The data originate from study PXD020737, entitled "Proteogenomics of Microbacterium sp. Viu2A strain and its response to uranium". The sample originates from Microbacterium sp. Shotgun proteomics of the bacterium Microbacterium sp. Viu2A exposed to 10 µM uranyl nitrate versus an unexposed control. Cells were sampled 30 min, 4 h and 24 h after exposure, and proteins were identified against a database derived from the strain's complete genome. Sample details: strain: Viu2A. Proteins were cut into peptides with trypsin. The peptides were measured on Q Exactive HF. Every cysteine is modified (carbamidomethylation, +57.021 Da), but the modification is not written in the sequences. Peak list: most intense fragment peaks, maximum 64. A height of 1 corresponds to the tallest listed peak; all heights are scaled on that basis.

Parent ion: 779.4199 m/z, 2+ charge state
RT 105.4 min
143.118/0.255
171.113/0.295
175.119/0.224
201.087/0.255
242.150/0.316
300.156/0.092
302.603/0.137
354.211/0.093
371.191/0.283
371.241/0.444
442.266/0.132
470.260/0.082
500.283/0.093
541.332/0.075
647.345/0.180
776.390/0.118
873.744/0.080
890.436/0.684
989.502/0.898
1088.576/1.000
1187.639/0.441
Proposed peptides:
1) GLAEVVVNEFEPVR, high
Chemical formula: C70H112N18O22
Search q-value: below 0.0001
Ion assignments:
ion	m/z
y9	1088.576
y8	989.502
y7	890.436
y3	371.241
y10	1187.639
b3	242.150
b2	171.113
b4	371.191
internal AE	201.087
a2	143.118
y1	175.119
y5	647.345
a5	442.266
y6	776.390
y3-NH3	354.211
y4	500.283
internal AEV	300.156
b5	470.260